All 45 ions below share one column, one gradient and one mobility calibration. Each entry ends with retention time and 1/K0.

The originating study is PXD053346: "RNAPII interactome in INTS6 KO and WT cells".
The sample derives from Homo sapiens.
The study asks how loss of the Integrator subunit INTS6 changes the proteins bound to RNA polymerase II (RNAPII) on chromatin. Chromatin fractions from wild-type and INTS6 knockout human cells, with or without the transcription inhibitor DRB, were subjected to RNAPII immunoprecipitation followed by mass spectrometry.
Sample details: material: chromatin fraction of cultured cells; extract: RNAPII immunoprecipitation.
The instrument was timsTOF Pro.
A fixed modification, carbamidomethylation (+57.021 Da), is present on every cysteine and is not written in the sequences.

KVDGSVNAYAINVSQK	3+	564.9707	17.6	0.856
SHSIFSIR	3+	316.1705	19.2	0.671
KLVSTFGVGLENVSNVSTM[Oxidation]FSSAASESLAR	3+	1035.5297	36.5	1.066
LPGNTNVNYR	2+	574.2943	13.8	0.875
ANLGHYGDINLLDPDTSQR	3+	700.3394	28.3	0.878
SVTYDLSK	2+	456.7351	14.4	0.787
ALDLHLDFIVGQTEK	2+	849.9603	35.6	1.083
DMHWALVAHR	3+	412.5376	20.9	0.709
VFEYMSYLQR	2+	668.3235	31.7	0.954
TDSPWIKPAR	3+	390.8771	15.3	0.738
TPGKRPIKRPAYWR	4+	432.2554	8.8	0.788
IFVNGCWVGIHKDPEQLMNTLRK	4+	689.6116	29.6	0.876
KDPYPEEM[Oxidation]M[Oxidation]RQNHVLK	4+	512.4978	9.2	0.766
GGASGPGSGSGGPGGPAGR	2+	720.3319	7.4	0.926
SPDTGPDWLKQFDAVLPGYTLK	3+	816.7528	42.5	0.980
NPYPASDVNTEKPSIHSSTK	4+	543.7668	12.3	0.824
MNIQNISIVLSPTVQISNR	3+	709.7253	39.1	0.961
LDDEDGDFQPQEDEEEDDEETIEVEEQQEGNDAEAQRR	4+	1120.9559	24.5	1.096
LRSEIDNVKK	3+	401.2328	7.5	0.710
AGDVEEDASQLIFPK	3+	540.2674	32.1	0.784
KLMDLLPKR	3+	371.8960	20.6	0.731
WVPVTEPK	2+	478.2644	18.6	0.818
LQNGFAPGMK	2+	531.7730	17.2	0.834
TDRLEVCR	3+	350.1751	9.7	0.691
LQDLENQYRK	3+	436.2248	12.0	0.732
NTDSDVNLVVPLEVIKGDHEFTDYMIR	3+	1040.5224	41.0	1.055
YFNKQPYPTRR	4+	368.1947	9.9	0.697
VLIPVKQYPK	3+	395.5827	18.0	0.784
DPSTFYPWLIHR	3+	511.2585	34.5	0.784
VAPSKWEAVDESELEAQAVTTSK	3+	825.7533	26.5	0.956
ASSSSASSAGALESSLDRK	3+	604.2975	16.4	0.878
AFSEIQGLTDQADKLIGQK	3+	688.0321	34.3	0.860
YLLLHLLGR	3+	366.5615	34.0	0.757
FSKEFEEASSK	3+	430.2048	11.4	0.764
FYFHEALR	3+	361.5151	20.7	0.736
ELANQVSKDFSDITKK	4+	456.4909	22.7	0.735
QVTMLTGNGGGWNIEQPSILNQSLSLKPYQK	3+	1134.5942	37.4	1.075
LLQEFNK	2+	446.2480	16.8	0.776
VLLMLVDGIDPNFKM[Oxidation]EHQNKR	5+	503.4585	29.6	0.788
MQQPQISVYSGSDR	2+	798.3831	19.9	0.984
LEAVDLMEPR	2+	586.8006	27.0	0.911
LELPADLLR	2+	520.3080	34.7	0.837
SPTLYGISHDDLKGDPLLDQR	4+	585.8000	27.7	0.877
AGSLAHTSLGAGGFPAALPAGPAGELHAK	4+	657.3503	27.7	0.968
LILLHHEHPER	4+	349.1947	10.5	0.684